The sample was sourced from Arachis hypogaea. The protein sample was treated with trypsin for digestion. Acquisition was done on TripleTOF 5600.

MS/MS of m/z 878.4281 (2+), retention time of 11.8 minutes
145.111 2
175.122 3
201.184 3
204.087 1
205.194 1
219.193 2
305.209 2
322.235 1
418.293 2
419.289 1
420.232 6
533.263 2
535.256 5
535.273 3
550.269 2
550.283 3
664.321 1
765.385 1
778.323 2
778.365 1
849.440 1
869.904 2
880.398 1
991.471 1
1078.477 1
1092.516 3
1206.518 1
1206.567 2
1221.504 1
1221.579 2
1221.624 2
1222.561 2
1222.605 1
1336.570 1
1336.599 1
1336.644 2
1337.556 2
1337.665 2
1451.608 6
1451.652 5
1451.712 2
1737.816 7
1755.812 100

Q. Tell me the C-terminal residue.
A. Arginine, symbol R.

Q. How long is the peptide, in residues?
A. A total of 12 residues.

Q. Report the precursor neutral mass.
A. 1754.842 Da = 2 × (m/z − 1.00728).

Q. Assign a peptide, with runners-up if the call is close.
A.
* [+304.2054]-DDENVNSQPFMR: 0.99

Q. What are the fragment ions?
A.
175.122: y1
420.232: b1
533.263: y4-NH3
535.273: b2
550.283: y4
664.321: b3
765.385: y6
778.365: b4
869.904: precursor-NH3++
991.471: b6
1078.477: b7
1092.516: y9
1206.567: b8
1221.579: y10
1336.599: y11

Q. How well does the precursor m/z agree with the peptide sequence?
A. Computed m/z 878.4173, giving +12.3 ppm error.

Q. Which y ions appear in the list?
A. y1, y4, y6, y9, y10 and y11.

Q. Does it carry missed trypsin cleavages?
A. No missed sites.

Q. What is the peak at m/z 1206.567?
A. The peak at m/z 1206.567 is assigned to b8, which represents the first 8 residues (DDENVNSQ), charge 1+.